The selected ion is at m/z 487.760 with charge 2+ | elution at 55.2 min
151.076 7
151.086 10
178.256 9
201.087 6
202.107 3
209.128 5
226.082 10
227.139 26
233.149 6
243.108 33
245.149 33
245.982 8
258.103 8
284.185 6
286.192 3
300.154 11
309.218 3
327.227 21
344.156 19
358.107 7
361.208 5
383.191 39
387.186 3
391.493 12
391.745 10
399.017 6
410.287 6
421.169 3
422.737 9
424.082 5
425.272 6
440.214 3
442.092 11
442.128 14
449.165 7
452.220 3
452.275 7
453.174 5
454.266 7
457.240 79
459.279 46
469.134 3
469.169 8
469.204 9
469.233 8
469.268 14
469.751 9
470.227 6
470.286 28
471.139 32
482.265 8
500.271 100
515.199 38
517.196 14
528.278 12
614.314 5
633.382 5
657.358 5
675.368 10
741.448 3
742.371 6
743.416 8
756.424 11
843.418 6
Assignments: b5+ at 500.27, y4-H2O+ at 457.24, internal-NQT at 344.16, b3+ at 300.15, y7-H2O+ at 756.42, y6+ at 675.37, b5-H2O+ at 482.27, b7+ at 742.37, b8+ at 843.42, b2+ at 201.09, y2+ at 233.15, y3+ at 361.21, b6+ at 614.31, y6-H2O+ at 657.36, b4+ at 387.19
Suggested sequence: AEVSINQTI [99%]
Modifications: none
Elemental formula: C41H71N11O16
Intensity explained: 32%
Backbone bonds with an ion: 7 of 8
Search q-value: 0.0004
Source protein: Nesprin-2 (SYNE2, Q8WXH0)
Location: 5639-5647
Species: Homo sapiens
Order not fixed by the main ion series: A1-E2

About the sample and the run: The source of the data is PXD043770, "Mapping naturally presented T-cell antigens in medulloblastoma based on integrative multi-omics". The sample is from Homo sapiens. Conditions of this sample: material: brain tumor tissue; clinical group: medulloblastoma; extract: HLA class I immunoprecipitation (W6/32). The workflow contained no protease digestion step. Instrument: Orbitrap Fusion Lumos, CID.